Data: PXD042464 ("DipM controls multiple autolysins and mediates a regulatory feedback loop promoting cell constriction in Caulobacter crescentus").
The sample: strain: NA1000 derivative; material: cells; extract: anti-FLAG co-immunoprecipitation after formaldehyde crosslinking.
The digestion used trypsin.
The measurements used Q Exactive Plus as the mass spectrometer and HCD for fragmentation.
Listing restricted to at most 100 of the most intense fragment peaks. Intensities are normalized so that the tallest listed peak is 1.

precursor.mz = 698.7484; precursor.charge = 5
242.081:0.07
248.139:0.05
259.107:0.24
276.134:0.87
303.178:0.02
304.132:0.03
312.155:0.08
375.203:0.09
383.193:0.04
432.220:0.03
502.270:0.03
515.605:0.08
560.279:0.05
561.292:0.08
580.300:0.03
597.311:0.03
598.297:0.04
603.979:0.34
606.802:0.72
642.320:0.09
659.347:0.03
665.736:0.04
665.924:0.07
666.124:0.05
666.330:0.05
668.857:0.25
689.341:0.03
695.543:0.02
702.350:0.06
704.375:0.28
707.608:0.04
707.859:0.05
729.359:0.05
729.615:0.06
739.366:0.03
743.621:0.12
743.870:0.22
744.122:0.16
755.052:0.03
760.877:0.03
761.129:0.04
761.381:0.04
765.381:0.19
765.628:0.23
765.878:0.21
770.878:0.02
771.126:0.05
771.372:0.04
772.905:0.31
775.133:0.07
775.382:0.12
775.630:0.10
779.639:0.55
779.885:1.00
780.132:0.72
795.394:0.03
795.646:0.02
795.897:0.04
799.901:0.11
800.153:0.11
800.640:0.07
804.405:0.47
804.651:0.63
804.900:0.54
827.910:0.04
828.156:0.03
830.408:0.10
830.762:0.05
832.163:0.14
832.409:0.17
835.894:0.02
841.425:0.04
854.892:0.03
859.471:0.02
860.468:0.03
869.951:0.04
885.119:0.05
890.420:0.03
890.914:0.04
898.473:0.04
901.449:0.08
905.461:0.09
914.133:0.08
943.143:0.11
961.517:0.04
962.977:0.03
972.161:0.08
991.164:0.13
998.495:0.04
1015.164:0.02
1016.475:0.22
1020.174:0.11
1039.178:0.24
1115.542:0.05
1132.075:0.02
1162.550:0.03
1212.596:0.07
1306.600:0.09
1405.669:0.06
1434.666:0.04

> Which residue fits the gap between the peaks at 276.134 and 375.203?
Measured gap 99.069 versus residue mass 99.068: a match to valine (V).

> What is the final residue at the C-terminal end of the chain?
R = arginine.

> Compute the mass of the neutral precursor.
Result 3488.706 Da; calc: (m/z − 1.00728) × 5.

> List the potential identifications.
#1 FQVGSGSSSYARPAVADAGHHAPARNPVAEQQAR | 0.99

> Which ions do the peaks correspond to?
248.139 is a2 | 259.107 is b2-NH3 | 276.134 is b2 | 375.203 is b3 | 432.220 is b4 | 502.270 is y4 | 515.605 is y14³⁺ | 561.292 is y15³⁺ | 580.300 is y16³⁺ | 603.979 is y17³⁺ | 642.320 is y18³⁺ | 668.857 is y12²⁺ | 702.350 is y6 | 704.375 is y13²⁺ | 755.052 is y22³⁺ | 772.905 is y14²⁺ | 830.762 is y24³⁺ | 869.951 is y16²⁺ | 885.119 is y25³⁺ | 898.473 is y8 | 905.461 is y17²⁺ | 914.133 is y26³⁺ | 943.143 is y27³⁺ | 962.977 is y18²⁺ | 972.161 is y28³⁺ | 991.164 is y29³⁺ | 998.495 is y19²⁺ | 1020.174 is y30³⁺ | 1039.178 is y31³⁺ | 1132.075 is y22²⁺
Likely also present: IAPVDAGNVQEAGR (2+, m/z 698.86): 303.178 is y3 | 560.279 is y5 | 659.347 is y6 | 830.408 is y8 | 901.449 is y9 | 1016.475 is y10 | 1115.542 is y11 | 1212.596 is y12